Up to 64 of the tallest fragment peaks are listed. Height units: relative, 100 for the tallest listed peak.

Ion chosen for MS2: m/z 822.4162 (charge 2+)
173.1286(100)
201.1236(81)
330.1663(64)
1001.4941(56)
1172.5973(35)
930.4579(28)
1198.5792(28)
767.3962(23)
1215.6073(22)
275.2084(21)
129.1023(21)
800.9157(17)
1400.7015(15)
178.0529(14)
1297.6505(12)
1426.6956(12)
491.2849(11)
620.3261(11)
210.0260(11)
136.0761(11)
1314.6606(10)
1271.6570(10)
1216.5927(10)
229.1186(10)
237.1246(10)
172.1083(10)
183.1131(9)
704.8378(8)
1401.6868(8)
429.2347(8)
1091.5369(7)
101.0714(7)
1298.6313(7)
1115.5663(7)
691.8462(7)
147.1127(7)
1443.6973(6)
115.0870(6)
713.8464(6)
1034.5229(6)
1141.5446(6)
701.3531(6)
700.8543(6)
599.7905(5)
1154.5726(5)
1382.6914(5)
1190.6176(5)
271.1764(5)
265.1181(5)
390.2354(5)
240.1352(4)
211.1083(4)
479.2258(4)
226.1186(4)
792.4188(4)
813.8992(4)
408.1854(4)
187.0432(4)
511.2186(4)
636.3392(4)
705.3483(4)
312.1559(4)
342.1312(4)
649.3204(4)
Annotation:
147.1127 → y1
275.2084 → y2
390.2354 → y3
491.2849 → y4
620.3261 → y5
767.3962 → y6
930.4579 → y7
1001.4941 → y8
1215.6073 → y10
1314.6606 → y11
201.1236 → b2
330.1663 → b3
429.2347 → b4
129.1023 → y1-H2O
1141.5446 → y9-NH3
1198.5792 → y10-NH3
599.7905 → y10-NH3++
1297.6505 → y11-NH3
649.3204 → y11-NH3++
1426.6956 → y12-NH3
713.8464 → y12-NH3++
183.1131 → b2-H2O
312.1559 → b3-H2O
173.1286 → a2
813.8992 → prec-NH3++
211.1083 → VE-H2O internal
229.1186 → VE internal
511.2186 → AYFE internal
136.0761 → immonium Y
Candidate sequences: {"TVEVGR(+0.98)AYFETDKK": "90%"}
Matched intensity: 68%
Residues the ladder does not order: T1-V2, G5-R6

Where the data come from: Protein digestion was performed with trypsin. MS/MS on Q Exactive, fragmentation by HCD.